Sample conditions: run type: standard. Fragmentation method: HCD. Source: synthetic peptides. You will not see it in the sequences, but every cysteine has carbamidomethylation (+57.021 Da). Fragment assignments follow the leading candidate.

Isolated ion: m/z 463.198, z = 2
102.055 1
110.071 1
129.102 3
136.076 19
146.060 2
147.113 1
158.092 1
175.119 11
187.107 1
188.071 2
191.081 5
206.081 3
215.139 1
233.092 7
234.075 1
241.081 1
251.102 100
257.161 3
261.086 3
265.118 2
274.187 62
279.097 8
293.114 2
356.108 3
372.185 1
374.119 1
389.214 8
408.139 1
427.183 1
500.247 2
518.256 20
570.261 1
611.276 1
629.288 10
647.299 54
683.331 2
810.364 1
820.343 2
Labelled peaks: imm(E) 102.055 | imm(Y) 136.076 | y1-NH3 158.092 | y1 175.119 | a2 251.102 | y2-NH3 257.161 | b2-H2O 261.086 | internal-YE-CO 265.118 | y2 274.187 | b2 279.097 | internal-YE 293.114 | internal-EED-H2O 356.108 | y3-NH3 372.185 | internal-EED 374.119 | y3 389.214 | b3 408.139 | y4-H2O 500.247 | y4 518.256 | y5-H2O 629.288 | y5 647.299 | y6 810.364
Top candidate: DYEEDVR
Confidence: very strong, 99%
Mods: none
Calculated mass: 924.3825 Da
Intensity explained: 90%